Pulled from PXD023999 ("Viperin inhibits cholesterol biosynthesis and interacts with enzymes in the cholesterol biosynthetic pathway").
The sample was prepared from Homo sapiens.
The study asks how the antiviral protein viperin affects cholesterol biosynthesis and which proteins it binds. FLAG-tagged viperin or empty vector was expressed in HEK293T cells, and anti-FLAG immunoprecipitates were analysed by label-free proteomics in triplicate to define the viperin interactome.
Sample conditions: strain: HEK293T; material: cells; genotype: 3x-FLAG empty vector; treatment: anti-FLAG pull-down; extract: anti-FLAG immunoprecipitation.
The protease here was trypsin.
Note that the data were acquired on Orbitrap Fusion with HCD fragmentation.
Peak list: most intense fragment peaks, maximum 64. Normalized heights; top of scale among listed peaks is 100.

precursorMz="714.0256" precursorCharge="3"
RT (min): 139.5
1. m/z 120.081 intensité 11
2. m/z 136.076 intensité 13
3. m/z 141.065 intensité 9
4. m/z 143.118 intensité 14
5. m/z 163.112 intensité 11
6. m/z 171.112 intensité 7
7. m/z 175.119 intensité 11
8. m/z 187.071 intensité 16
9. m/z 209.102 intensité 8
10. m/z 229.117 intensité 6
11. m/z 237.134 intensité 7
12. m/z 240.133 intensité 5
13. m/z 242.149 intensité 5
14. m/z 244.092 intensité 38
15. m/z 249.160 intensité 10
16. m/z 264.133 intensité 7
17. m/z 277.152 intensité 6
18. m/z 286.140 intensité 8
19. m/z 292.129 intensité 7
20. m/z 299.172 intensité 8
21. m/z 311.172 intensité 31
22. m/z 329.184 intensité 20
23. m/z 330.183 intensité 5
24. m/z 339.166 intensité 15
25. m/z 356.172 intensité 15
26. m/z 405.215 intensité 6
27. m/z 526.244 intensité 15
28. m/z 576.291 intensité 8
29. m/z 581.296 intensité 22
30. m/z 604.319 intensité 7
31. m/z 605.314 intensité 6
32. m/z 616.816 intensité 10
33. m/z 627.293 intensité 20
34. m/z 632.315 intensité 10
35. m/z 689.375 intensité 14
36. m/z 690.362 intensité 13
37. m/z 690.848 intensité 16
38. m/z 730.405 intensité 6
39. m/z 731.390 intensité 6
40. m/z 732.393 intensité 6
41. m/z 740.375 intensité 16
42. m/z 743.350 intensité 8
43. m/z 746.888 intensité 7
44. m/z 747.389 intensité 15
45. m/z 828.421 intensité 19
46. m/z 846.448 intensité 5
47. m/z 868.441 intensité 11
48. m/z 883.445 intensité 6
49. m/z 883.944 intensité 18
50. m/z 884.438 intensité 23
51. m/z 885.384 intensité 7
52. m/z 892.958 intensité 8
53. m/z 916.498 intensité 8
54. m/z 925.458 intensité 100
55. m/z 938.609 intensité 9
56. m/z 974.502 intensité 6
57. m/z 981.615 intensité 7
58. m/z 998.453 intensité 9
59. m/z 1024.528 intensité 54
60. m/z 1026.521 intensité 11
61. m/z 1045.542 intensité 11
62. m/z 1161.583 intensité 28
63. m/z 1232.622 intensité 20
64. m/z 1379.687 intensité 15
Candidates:
#1 ADGLQYIFAHVGQLTGMYR: 0.99
Monoisotopic mass: 2139.0571 Da | Intensity explained: 65% | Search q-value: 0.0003 | Organism: Homo sapiens | Cleavage: one end was not made by the enzyme | Stretches of unproven order: A1-D2, L4-Q5, G16-Y18
Fragment assignments:
| m/z | ion |
|---|---|
| 175.119 | y(1) |
| 526.244 | y(4) |
| 627.293 | y(5) |
| 740.375 | y(6) |
| 868.441 | y(7) |
| 925.458 | y(8) |
| 1024.528 | y(9) |
| 1161.583 | y(10) |
| 581.296 | y(10)^2+ |
| 1232.622 | y(11) |
| 616.816 | y(11)^2+ |
| 1379.687 | y(12) |
| 746.888 | y(13)^2+ |
| 828.421 | y(14)^2+ |
| 187.071 | b(2) |
| 244.092 | b(3) |
| 883.445 | y(15)-H2O^2+ |
| 883.944 | y(15)-NH3^2+ |
| 339.166 | b(4)-H2O |
| 143.118 | int. GL-CO |
| 171.112 | int. GL |
| 209.102 | int. AH |
| 237.134 | int. HV |
| 242.149 | int. LQ |
| 249.160 | int. YI-CO |
| 264.133 | int. QY-CO |
| 277.152 | int. YI |
| 286.140 | int. DGL |
| 292.129 | int. QY |
| 299.172 | int. GLQ |
| 356.172 | int. FAH |
| 405.215 | int. LQY |
| 120.081 | immonium F |
| 136.076 | immonium Y |